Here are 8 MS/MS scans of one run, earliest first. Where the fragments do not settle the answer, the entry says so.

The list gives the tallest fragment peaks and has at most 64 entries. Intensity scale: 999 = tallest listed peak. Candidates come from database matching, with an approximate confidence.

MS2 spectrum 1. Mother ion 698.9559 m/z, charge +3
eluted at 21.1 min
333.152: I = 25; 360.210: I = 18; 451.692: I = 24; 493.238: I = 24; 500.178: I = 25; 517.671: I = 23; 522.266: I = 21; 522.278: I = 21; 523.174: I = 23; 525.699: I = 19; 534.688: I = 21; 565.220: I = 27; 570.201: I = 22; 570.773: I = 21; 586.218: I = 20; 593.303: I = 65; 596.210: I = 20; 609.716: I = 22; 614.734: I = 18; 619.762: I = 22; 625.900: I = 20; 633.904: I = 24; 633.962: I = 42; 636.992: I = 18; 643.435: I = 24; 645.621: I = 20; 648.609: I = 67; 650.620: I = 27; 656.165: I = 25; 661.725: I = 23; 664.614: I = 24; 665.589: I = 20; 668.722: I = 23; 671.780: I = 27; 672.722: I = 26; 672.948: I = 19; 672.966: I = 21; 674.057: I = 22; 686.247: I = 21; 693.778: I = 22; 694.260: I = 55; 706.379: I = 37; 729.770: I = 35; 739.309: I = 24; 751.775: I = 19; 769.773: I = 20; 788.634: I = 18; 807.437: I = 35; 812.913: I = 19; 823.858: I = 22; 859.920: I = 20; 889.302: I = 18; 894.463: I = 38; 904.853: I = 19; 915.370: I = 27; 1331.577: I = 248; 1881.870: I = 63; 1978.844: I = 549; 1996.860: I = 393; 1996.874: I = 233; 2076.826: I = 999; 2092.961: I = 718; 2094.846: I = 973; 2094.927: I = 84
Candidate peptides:
- QHC[Carbamidomethyl]RT[Phospho]PSSS[Phospho]STLAYSPR - outside chance
- QHC[Carbamidomethyl]RT[Phospho]PSS[Phospho]SSTLAYSPR - outside chance
- QHC[Carbamidomethyl]RTPSS[Phospho]S[Phospho]STLAYSPR - outside chance
- QHC[Carbamidomethyl]RT[Phospho]PS[Phospho]SSSTLAYSPR - outside chance
Assigned peaks (top candidate): 2094.846 prec, 593.303 y(5), 894.463 y(8), 706.379 y(6), 807.437 y(7), 915.370 y(15)^2, 565.220 b(4)-17, 333.152 b(5)-98^2, 522.266 y(4), 751.775 b(12)^2

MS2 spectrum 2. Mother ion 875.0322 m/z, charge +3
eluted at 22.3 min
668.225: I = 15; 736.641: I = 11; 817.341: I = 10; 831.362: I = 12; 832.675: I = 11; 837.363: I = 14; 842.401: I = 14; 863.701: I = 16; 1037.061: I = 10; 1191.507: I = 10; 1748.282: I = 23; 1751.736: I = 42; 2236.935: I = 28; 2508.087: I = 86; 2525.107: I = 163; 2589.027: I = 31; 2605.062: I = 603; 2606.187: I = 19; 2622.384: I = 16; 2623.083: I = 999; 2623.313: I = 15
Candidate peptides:
- QNGSNDSDRY[Phospho]SDNEEDSKIELK - outside chance
- QNGSNDSDRYSDNEEDS[Phospho]KIELK - outside chance
- QNGSNDSDRYS[Phospho]DNEEDSKIELK - outside chance
- QNGSNDS[Phospho]DRYSDNEEDSKIELK - outside chance
Assigned peaks (top candidate): 2623.083 prec, 2236.935 y(18)

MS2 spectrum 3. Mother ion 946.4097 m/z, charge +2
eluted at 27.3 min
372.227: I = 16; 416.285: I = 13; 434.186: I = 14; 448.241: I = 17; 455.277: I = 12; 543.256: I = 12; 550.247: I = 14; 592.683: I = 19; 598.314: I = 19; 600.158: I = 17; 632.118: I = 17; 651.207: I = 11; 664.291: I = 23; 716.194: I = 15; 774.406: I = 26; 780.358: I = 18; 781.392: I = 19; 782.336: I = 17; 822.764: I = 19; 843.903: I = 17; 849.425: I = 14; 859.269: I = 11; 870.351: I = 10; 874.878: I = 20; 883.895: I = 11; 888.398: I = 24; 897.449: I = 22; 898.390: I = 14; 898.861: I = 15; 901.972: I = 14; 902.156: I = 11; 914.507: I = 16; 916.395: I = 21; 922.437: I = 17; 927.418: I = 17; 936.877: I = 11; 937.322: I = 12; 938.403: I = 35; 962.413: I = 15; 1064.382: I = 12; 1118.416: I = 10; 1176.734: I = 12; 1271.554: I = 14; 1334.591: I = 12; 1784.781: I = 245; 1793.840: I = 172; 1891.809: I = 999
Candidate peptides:
- LRGQS[Phospho]TDS[Phospho]LPQTIC[Carbamidomethyl]R - outside chance
- LRGQST[Phospho]DS[Phospho]LPQTIC[Carbamidomethyl]R - outside chance
- LRGQS[Phospho]T[Phospho]DSLPQTIC[Carbamidomethyl]R - outside chance
Assigned peaks (top candidate): 1891.809 prec, 774.406 y(6), 448.241 y(3), 455.277 b(4), 1118.416 b(9)

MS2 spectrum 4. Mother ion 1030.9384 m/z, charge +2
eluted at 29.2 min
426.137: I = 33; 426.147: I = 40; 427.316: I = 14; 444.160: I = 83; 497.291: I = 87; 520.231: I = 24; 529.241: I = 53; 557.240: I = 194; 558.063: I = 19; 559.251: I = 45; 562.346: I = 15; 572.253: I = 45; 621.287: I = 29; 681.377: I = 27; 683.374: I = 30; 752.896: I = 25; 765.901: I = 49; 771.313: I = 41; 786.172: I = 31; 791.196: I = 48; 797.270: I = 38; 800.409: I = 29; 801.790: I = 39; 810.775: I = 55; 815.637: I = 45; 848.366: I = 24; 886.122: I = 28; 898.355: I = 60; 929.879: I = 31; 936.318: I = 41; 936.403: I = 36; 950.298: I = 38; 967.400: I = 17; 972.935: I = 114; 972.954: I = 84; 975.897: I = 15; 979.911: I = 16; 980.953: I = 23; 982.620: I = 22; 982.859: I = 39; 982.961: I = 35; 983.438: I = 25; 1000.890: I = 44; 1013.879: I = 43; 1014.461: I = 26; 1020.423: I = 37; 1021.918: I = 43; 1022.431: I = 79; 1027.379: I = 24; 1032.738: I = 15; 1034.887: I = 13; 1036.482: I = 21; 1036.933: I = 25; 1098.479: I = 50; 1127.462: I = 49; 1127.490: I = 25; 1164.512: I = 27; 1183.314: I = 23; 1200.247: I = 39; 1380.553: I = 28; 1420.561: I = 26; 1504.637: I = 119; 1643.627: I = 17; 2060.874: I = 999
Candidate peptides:
- ISY[Phospho]IPDEEVSS[Phospho]PSPPQR - favoured
- ISY[Phospho]IPDEEVSSPS[Phospho]PPQR - outside chance
Assigned peaks (top candidate): 2060.874 prec, 557.240 b(4), 1504.637 y(13), 497.291 y(4), 444.160 b(3), 1022.431 prec-17^2, 898.355 b(7), 529.241 a(4), 1021.918 prec-18^2, 426.147 b(3)-18, 681.377 y(6), 848.366 y(7), 1643.627 b(14)-18

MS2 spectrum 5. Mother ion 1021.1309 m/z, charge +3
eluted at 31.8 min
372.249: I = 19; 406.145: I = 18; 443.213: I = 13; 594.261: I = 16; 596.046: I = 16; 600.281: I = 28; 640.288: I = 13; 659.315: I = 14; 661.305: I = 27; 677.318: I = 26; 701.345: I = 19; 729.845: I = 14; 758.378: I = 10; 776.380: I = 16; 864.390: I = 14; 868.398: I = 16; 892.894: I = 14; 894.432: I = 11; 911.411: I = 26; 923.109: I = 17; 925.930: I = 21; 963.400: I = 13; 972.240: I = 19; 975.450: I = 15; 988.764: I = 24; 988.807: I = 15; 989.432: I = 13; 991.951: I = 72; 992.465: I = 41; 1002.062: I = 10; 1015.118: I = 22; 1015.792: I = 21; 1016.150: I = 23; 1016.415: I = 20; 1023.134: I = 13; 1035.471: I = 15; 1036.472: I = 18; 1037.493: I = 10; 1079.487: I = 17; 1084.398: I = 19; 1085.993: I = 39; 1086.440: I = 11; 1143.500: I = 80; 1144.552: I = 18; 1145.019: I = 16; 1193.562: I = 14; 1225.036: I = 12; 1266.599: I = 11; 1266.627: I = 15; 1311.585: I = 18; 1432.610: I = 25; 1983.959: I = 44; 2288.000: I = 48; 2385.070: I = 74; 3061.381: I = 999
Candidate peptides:
- VVDESFVDTSPTGPSSADATTSS[Phospho]EELPKK - outside chance
- VVDESFVDTSPTGPSSADATTS[Phospho]SEELPKK - outside chance
- VVDESFVDTSPTGPSSADAT[Phospho]TSSEELPKK - outside chance
- VVDESFVDTSPTGPSSADATT[Phospho]SSEELPKK - outside chance
Assigned peaks (top candidate): 3061.381 prec, 1143.500 y(22)^2, 2385.070 y(23), 991.951 y(19)^2, 992.465 b(9), 1085.993 y(21)^2, 600.281 y(10)^2, 677.318 b(6), 1015.118 prec-18^3, 1079.487 b(10), 776.380 b(7), 1035.471 y(20)^2, 864.390 y(16)^2, 892.894 y(17)^2, 443.213 b(4), 894.432 y(18)-98^2, 758.378 b(7)-18

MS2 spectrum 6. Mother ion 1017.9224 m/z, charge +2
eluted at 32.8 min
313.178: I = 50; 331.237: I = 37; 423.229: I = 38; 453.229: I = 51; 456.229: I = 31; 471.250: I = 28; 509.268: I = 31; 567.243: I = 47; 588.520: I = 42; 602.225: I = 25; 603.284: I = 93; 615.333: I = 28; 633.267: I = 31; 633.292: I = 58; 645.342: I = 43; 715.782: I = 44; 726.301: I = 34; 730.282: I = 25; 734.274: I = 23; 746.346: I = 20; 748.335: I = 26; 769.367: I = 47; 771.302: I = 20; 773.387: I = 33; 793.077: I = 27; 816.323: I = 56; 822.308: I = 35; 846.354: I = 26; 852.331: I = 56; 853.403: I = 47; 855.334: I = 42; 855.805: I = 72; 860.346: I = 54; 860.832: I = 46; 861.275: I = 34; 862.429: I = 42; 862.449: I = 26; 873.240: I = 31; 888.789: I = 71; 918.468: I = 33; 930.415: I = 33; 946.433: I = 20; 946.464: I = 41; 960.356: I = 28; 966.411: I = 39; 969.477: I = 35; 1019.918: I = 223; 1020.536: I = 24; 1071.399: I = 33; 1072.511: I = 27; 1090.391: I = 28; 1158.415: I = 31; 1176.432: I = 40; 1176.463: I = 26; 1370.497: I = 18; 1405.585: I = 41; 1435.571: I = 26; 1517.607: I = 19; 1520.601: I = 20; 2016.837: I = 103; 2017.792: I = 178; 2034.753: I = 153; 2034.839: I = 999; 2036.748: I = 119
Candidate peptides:
- ALMAMNNLSENY[Phospho]ENQGR - probable
- ALMAMNNLS[Phospho]ENYENQGR - outside chance
Assigned peaks (top candidate): 2034.839 prec, 603.284 y(5), 816.323 y(13)-17^2, 860.346 y(14)^2, 946.464 b(9), 1176.432 y(9), 1071.399 y(8)-18, 456.229 y(4)-18, 1158.415 y(9)-18, 960.356 y(7), 746.346 b(7), 1517.607 y(12)

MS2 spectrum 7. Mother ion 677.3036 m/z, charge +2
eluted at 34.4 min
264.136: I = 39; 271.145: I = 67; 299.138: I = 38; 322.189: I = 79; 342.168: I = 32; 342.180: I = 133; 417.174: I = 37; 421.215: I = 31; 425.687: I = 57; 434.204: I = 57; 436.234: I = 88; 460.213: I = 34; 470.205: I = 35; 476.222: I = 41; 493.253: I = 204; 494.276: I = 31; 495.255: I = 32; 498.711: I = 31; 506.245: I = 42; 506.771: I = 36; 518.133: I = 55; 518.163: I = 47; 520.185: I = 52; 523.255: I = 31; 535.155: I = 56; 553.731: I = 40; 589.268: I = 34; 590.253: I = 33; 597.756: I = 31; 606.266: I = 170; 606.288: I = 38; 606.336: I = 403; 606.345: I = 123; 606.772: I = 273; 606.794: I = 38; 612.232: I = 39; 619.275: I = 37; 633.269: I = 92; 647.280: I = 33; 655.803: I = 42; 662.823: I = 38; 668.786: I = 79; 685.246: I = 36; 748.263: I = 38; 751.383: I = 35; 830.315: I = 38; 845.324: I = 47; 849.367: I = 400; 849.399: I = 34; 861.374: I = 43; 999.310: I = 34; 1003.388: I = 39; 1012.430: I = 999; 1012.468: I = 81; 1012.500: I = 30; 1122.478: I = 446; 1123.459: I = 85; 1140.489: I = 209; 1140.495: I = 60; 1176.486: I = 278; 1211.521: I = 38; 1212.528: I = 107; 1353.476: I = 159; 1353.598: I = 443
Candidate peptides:
- AAAQYY[Phospho]LGNFR - secure
Assigned peaks: 1012.430 y(7), 1353.598 prec, 606.336 y(5), 849.367 y(6), 1140.489 y(8), 493.253 y(4), 606.266 y(9)^2, 342.180 b(4), 633.269 y(10)-17^2, 436.234 y(3), 1123.459 y(8)-17, 322.189 y(2), 668.786 prec-17^2, 434.204 int. AAQY, 520.185 int. YY[Phospho]L, 476.222 y(4)-17, 1211.521 y(9), 748.263 b(6), 597.756 y(9)-17^2

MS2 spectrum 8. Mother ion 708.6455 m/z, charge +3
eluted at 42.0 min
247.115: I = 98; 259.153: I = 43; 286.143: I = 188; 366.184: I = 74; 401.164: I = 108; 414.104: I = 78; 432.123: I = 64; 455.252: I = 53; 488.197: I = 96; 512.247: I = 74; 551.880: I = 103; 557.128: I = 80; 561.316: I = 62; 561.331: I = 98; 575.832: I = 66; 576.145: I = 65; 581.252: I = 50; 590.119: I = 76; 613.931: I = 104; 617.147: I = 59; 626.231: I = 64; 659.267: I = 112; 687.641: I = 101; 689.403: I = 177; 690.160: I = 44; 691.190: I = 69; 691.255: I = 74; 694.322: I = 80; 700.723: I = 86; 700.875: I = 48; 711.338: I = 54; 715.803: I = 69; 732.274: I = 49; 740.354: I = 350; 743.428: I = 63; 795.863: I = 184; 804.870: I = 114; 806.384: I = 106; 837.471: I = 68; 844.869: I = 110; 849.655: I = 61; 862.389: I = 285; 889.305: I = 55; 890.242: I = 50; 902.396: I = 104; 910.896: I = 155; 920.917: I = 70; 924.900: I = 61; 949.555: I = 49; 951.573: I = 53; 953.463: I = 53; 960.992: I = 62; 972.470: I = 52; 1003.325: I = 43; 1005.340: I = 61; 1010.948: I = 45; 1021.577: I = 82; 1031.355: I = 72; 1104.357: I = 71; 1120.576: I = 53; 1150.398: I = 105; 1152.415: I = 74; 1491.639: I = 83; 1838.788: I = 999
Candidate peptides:
- DGIDDESY[Phospho]EAIFKPVMSK - secure
Assigned peaks: 1838.788 y(15), 740.354 y(12)^2, 862.389 y(14)^2, 286.143 b(3), 795.863 y(13)-18^2, 689.403 y(6), 910.896 y(15)-18^2, 804.870 y(13)^2, 401.164 b(4), 1104.357 b(9), 561.316 y(5), 732.274 b(7), 949.555 y(8)

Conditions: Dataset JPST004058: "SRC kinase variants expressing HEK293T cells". Sample species: Homo sapiens. Recorded for this sample: strain: HEK293T; material: cell lysate; extract: TiO2 phosphopeptide enrichment. The digestion used trypsin.